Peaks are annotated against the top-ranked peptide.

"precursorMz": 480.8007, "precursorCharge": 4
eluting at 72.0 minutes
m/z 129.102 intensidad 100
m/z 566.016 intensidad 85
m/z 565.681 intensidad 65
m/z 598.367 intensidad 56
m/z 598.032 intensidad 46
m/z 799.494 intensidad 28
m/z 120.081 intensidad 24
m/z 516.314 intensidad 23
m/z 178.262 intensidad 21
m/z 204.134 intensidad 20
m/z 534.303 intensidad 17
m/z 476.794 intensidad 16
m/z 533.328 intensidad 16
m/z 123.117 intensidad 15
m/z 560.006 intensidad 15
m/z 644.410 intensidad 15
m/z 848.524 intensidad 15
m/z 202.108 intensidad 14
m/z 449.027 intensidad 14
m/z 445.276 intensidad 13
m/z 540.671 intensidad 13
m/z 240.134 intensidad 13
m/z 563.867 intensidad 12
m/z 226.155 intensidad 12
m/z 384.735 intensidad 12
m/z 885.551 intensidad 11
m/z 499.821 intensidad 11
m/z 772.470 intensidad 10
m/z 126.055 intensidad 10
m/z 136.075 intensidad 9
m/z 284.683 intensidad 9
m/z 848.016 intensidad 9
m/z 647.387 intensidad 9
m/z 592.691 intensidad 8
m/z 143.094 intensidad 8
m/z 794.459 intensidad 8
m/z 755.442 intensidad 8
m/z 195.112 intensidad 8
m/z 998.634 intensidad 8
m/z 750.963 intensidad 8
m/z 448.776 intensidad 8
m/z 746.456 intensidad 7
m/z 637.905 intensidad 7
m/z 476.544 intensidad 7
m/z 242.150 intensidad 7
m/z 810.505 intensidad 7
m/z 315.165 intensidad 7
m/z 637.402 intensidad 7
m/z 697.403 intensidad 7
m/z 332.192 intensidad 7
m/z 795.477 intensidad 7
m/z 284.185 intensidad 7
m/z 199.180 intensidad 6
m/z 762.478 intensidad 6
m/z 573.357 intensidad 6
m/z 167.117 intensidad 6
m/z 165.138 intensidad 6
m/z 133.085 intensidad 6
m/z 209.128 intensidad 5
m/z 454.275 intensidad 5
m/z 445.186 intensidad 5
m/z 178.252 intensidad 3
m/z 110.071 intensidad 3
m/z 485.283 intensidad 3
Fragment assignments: 204.134 = y2, 332.192 = y3, 445.276 = y4, 516.314 = y5, 644.410 = y6, 772.470 = y7, 885.551 = y8, 998.634 = y9, 499.821 = y9²⁺, 563.867 = y10²⁺, 637.402 = y11²⁺, 750.963 = y13²⁺, 799.494 = y14²⁺, 533.328 = y14³⁺, 848.016 = y15²⁺, 565.681 = y15³⁺, 598.032 = y16³⁺, 448.776 = y16⁴⁺, 226.155 = b2, 534.303 = b5, 647.387 = b6, 794.459 = b7, 315.165 = y3-NH3, 755.442 = y7-NH3, 209.128 = b2-NH3, 476.544 = precursor-NH3⁴⁺, 167.117 = int(PP-CO), 195.112 = int(PP), 242.150 = int(IQ), 697.403 = int(PPNLFK), 120.081 = imm. F, 449.027 = y16⁴⁺ isotope, 476.794 = precursor-NH3⁴⁺ isotope, 566.016 = y15³⁺ isotope, 598.367 = y16³⁺ isotope, 637.905 = y11²⁺ isotope, 848.524 = y15²⁺ isotope
ID: KPPPNLFKIIQKALQKG (near certain)
Molecular formula: C91H154N24O21
Calculated monoisotopic mass: 1919.1720 Da
Mass error: +0.9 ppm
Bonds covered: 15 of 16
Observed mass: 1919.174 Da
Order not fixed by the main ion series: K16-G17

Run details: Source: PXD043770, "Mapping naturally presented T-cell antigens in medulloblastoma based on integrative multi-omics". The sample comes from Homo sapiens. Sample details: material: brain tumor tissue; clinical group: medulloblastoma; extract: HLA class II immunoprecipitation (Tü39 and L243). Digestion protocol: none (no protease). MS2 spectra: HCD, acquired on Orbitrap Fusion Lumos.